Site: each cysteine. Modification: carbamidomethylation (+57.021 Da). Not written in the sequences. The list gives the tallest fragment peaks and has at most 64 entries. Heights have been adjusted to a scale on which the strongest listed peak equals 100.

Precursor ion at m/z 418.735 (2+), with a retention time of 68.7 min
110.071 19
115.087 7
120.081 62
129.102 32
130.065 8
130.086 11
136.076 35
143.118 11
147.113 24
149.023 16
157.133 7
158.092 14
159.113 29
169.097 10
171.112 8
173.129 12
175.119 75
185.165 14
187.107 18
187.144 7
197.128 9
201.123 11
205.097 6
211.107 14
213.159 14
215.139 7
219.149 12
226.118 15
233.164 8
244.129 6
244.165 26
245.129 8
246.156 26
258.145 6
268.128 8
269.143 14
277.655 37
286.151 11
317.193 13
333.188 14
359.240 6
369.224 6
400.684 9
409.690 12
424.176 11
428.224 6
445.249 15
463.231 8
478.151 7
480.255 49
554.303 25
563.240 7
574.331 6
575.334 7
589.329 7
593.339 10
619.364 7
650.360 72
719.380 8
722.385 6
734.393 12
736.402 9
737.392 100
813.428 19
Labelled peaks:
mz,ion
175.119,y1 +R
246.156,y2 +A
333.188,y3 +S
480.255,y4 +F
593.339,y5 +L
650.360,y6 +G
737.392,y7 +S
187.107,b2 +VS
244.129,b3 +G
158.092,y1-NH3
463.231,y4-NH3
575.334,y5-H2O
719.380,y7-H2O
169.097,b2-H2O
226.118,b3-H2O
159.113,a2
143.118,GL-CO internal
171.112,GL internal
258.145,SGL internal
120.081,immonium F
Match: VSGLFSAR
Confidence: 99%
Also possible: n/a
Modified residues: none
Elemental formula: C37H61N11O11
Backbone bonds with an ion: 7 of 7
Measured neutral mass: 835.455 Da

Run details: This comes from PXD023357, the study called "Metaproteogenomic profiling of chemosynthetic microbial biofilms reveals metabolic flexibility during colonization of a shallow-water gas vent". Sample conditions: organism: microbial mat metagenome (Epsilon- and Gammaproteobacteria); material: filamentous microbial biofilm; setting: shallow-water marine gas vent, about 3 m depth; extract: total protein, Laemmli buffer and urea, in-gel trypsin digest; method: label-free nanoLC-MS/MS, C18, Q Exactive HF, data-dependent acquisition. Enzyme: trypsin.